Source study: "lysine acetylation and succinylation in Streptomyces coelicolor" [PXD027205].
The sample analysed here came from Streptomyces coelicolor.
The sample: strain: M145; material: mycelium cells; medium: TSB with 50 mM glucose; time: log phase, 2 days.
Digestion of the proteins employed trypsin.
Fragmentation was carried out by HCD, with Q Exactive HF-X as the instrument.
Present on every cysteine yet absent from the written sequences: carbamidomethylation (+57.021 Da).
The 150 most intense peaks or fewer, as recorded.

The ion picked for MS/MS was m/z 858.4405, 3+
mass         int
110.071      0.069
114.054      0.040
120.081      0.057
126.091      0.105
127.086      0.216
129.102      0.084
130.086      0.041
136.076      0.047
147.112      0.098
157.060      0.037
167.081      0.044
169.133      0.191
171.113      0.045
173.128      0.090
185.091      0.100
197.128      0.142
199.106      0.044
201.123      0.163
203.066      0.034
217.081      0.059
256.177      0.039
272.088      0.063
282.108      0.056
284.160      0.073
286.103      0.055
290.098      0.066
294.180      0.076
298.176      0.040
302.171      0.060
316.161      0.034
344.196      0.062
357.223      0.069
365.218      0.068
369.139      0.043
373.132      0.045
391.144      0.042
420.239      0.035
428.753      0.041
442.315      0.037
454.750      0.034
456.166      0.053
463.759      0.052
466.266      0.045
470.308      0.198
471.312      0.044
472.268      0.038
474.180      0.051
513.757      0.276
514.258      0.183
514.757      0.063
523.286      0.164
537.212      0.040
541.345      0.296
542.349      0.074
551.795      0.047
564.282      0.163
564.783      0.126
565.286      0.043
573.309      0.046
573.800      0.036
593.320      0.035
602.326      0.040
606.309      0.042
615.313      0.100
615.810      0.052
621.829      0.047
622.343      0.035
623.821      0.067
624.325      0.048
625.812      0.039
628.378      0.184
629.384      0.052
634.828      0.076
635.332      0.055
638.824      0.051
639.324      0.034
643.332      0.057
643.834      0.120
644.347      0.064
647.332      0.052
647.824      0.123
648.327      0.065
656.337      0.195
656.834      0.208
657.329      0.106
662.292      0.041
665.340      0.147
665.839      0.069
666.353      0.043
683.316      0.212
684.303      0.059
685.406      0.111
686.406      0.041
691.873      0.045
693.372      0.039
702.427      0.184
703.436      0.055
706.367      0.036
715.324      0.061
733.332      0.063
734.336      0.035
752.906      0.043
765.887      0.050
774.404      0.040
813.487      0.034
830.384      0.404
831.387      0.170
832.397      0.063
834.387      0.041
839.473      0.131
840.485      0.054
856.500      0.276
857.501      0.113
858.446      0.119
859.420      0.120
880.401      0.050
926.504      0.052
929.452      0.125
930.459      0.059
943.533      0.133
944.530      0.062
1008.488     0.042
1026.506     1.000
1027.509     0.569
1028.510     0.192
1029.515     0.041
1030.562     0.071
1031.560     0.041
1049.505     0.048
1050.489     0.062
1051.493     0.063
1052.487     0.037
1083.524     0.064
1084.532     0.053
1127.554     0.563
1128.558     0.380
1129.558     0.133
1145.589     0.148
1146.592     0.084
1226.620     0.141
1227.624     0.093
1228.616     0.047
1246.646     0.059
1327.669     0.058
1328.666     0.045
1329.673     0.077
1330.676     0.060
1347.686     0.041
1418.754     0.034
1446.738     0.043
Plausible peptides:
#1 RVTIASGK(carb)SSDTTVTPVFCGTAFK (prob. 0.90)
Modified residues: carbamylation on K8; Precursor mass error: +1.6 ppm; Bonds covered: 21 of 23; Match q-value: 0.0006; Organism: Streptomyces coelicolor
Fragment ions: 120.081 b2-NH3++ | 129.102 y1-H2O+ | 130.086 y1-NH3+ | 147.112 y1+ | 169.133 int PV-CO | 171.113 int TP-CO | 173.128 int VT-CO | 197.128 int PV | 199.106 int TP | 201.123 int VT | 203.066 int SD | 217.081 int DT | 256.177 b2+ | 272.088 int SSD-H2O | 284.160 int TTV-H2O | 290.098 int SSD | 294.180 y2+ | 298.176 int VTP | 302.171 int TTV | 316.161 int SGK(carb) | 344.196 int PVF | 357.223 b3+ | 365.218 y3+ | 391.144 int SSDT | 420.239 b8-NH3++ | 428.753 b8++ | 442.315 a4+ | 463.759 b9-NH3++ | 466.266 y4+ | 470.308 b4+ | 471.312 b4+ isotope | 472.268 b9++ | 513.757 y9++ | 514.258 y9++ isotope | 514.757 y9++ 2nd isotope | 523.286 y5+ | 541.345 b5+ | 542.349 b5+ isotope | 564.282 y10++ | 564.783 y10++ isotope | 565.286 y10++ 2nd isotope | 615.313 b12-NH3++ | 615.810 b12-NH3++ isotope | 623.821 b12++ | 624.325 b12++ isotope | 628.378 b6+ | 629.384 b6+ isotope | 662.292 int PVFCGT | 665.340 b13-H2O++ | 665.839 b13-H2O++ isotope | 683.316 y6+ | 765.887 b15-NH3++ | 774.404 b15++ | 830.384 y7+ | 831.387 y7+ isotope | 832.397 y7+ 2nd isotope | 839.473 b8-NH3+ | 856.500 b8+ | 857.501 b8+ isotope | 926.504 b9-NH3+ | 929.452 y8+ | 930.459 y8+ isotope | 943.533 b9+ | 944.530 b9+ isotope | 1008.488 y9-H2O+ | 1026.506 y9+ | 1027.509 y9+ isotope | 1028.510 y9+ 2nd isotope | 1029.515 y9+ 3rd isotope | 1030.562 b10+ | 1031.560 b10+ isotope | 1127.554 y10+ | 1128.558 y10+ isotope | 1129.558 y10+ 2nd isotope | 1145.589 b11+ | 1146.592 b11+ isotope | 1226.620 y11+ | 1227.624 y11+ isotope | 1246.646 b12+ | 1327.669 y12+ | 1328.666 y12+ isotope | 1329.673 b13-H2O+ | 1330.676 b13-H2O+ isotope | 1347.686 b13+